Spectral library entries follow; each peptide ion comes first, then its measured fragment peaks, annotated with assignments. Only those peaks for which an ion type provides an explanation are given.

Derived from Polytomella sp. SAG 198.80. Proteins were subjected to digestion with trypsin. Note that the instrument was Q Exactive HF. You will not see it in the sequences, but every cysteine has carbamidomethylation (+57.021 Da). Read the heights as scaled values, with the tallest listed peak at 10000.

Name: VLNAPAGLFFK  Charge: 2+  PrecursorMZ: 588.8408
120.0806,1390 imm. F; 129.1018,766 y1-H2O+; 130.0860,358 y1-NH3+; 147.1122,648 y1+; 185.1643,1497 a2+;
213.1589,728 b2+; 228.1335,525 int LN; 294.1804,457 y2+; 299.1725,397 int LNA; 327.2018,731 b3+;
339.2007,1125 int PAGL; 390.2262,563 y7++; 441.2458,1876 y3+; 474.2531,2790 y9-NH3++; 486.2686,816 int PAGLF;
605.3339,1125 b7-H2O+; 611.3531,878 y5+; 682.3867,1126 y6+; 779.4423,10000 y7+; 850.4792,1743 y8+;
964.5142,4032 y9+
Confidence: high